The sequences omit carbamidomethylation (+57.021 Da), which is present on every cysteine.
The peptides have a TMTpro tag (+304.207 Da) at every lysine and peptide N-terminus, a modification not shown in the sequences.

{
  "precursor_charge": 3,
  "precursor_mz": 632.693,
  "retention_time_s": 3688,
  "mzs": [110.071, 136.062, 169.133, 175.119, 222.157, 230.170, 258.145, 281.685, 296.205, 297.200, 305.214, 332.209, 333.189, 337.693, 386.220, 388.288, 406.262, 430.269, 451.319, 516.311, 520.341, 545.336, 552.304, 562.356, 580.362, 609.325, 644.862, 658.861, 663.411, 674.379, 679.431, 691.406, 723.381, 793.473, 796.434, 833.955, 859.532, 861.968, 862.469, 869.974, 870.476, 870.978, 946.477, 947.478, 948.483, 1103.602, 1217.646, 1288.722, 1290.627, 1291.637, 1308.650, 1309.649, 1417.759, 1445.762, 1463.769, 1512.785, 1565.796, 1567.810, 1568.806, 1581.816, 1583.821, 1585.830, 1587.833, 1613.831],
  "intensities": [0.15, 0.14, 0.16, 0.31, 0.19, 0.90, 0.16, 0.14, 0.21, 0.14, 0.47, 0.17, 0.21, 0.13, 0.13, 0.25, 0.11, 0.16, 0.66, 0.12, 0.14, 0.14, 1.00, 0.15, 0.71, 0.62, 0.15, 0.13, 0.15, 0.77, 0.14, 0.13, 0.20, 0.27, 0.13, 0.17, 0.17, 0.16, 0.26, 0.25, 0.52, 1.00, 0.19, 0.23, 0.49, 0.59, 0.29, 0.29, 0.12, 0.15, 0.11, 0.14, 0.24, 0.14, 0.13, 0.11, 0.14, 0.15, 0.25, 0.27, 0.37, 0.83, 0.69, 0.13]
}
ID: TREPVTDNVEK, 99%
PTMs: only the fixed ones
Chemical formula: C69[13C]14H140N18[15N]4O27
Calculated mass: 1895.0609 Da
Explained intensity: 40%
Protein's organism: Homo sapiens
Observed mass: 1895.057 Da
Order not shown by the fragments: P4-D7
Explained peaks: 451.319: y(1)+, 580.362: y(2)+, 679.431: y(3)+, 793.473: y(4)+, 406.262: b(1)+, 281.685: b(2)++, 691.406: b(3)+, 1103.602: b(7)+, 552.304: b(7)++, 1217.646: b(8)+, 609.325: b(8)++, 658.861: b(9)++, 1445.762: b(10)+, 723.381: b(10)++, 562.356: y(2)-H2O+, 545.336: b(2)-NH3+, 674.379: b(3)-NH3+, 337.693: b(3)-NH3++, 386.220: b(4)-NH3++, 663.411: a(3)+, 1417.759: a(10)+, 305.214: tag ion

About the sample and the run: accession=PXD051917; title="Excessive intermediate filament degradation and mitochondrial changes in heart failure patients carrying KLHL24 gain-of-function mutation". The analysed material came from Homo sapiens. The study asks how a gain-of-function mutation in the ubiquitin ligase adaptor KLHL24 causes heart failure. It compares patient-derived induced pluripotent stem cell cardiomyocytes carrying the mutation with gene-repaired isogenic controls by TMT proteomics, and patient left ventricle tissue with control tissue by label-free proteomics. Protease used: trypsin. Instrument and fragmentation method: Orbitrap Exploris 480, HCD.